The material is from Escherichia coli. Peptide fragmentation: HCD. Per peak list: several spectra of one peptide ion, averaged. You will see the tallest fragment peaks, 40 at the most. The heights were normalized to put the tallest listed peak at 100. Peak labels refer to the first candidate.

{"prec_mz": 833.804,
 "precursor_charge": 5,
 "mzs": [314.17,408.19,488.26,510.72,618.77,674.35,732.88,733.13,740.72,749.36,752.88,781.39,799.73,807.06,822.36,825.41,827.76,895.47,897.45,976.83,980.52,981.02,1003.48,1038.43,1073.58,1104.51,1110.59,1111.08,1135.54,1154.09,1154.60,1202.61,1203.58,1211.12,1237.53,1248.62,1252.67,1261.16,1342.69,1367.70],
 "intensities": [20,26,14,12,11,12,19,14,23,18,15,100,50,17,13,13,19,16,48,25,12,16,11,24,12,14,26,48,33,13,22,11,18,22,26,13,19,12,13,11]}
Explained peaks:
1252.67  y11
1367.70  y12
752.88  y13^2
895.47  y16^2
980.52  y18^2
1110.59  y20^2
740.72  y20^3
1154.09  y21^2
1261.16  y23^2
1342.69  y24^2
976.83  y26^3
822.36  b9
1038.43  b11
1237.53  b13
1202.61  y22-H2O^2
408.19  int(PFY)
981.02  y18^2 isotope
1111.08  y20^2 isotope
1154.60  y21^2 isotope
Matches:
1) YPTAGSSSASEAQPFYVN(+0.98)SPYGITLAHN(+0.98)GNLTNAHELRK (80%)